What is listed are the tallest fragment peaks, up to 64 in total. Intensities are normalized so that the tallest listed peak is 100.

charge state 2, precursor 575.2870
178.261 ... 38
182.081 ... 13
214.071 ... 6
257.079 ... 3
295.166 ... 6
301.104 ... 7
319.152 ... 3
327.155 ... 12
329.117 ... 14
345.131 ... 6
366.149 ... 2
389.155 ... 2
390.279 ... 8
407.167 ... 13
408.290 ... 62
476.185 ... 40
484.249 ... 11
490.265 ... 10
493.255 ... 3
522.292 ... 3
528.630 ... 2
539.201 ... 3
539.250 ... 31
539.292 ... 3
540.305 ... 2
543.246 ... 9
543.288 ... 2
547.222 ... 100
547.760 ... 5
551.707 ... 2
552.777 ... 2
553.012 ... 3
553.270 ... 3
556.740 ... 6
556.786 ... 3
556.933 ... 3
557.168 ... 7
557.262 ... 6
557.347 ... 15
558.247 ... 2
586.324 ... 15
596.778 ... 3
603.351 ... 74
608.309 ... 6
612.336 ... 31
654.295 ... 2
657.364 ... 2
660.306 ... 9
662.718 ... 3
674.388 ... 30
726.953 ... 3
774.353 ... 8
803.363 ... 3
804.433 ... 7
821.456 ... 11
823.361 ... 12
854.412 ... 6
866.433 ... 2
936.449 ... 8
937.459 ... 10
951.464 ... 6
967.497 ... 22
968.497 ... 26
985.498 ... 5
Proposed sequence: VLYNIAFM(ox)Y - very high, 99%
Modifications: oxidation on M8
Molecular formula: C56H80N10O14S
Precursor error: +1.6 ppm
Bond coverage: 6 of 8
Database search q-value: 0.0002
Protein match: Neutrophil cytosol factor 2 (NCF2, P19878)
Residues: 123-131
Neutral mass: 1148.559 Da
Residues whose order the peaks leave open: V1-Y3
Fragment assignments: 182.081: y1; 329.117: y2; 366.149: int AFM(ox); 476.185: y3; 490.265: b4; 543.288: precursor-CH4SO^2; 547.222: y4; 586.324: b5-NH3; 603.351: b5; 657.364: b6-NH3; 660.306: y5; 674.388: b6; 774.353: y6; 804.433: b7-NH3; 821.456: b7; 951.464: b8-NH3; 968.497: b8

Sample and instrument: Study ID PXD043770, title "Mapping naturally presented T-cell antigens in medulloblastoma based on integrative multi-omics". In terms of species, the sample is from Homo sapiens. Immunopeptidomics atlas of medulloblastoma: HLA class I and class II peptides were immunoprecipitated from tumors of patients and sequenced by LC-MS/MS to find tumor-associated antigens, compared against a benign immunopeptidome database and integrated with transcriptomic and epigenetic data. Each tumor gives HLA class I and, for some, class II eluates, often with repeated injections. Recorded for this sample: material: brain tumor tissue; clinical group: medulloblastoma; extract: HLA class I immunoprecipitation (W6/32). These are peptides measured without any protease digest. How were the spectra acquired? On Orbitrap Fusion Lumos, using CID.